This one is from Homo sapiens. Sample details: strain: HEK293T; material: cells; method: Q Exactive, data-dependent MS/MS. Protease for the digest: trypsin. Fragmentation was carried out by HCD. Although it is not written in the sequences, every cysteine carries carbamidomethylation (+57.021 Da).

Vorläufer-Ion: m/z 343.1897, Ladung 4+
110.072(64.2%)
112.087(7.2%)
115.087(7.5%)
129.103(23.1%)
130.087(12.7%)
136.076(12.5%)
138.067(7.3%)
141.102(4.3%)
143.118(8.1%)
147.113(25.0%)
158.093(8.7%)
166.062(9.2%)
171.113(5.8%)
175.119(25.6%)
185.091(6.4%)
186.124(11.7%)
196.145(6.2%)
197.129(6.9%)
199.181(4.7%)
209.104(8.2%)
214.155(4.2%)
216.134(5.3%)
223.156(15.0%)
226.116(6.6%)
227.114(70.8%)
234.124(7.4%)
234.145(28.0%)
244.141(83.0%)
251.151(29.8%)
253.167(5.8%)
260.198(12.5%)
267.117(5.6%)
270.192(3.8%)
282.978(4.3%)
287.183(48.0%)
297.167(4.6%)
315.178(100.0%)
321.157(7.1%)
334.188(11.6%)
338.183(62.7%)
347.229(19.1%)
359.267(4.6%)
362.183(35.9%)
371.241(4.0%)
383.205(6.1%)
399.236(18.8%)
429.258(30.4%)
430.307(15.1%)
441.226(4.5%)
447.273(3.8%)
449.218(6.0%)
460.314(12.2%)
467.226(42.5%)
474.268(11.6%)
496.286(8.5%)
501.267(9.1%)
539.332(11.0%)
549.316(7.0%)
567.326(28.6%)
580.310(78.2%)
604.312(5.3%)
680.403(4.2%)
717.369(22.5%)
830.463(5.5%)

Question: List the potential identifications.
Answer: SRAPQLHLEYR
Certainty: almost certain
Next best: none

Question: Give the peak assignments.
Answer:
110.072: immonium H
112.087: immonium R-NH3
136.076: immonium Y
158.093: b3++
175.119: y1+
223.156: int(LH-CO)
227.114: b2-NH3+
244.141: b2+
251.151: int(LH)
287.183: a3+
297.167: b3-H2O+
315.178: b3+
321.157: y2-NH3+
338.183: y2+
449.218: y3-H2O+
467.226: y3+
580.310: y4+
717.369: y5+

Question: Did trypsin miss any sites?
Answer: Missed after R2; count 1.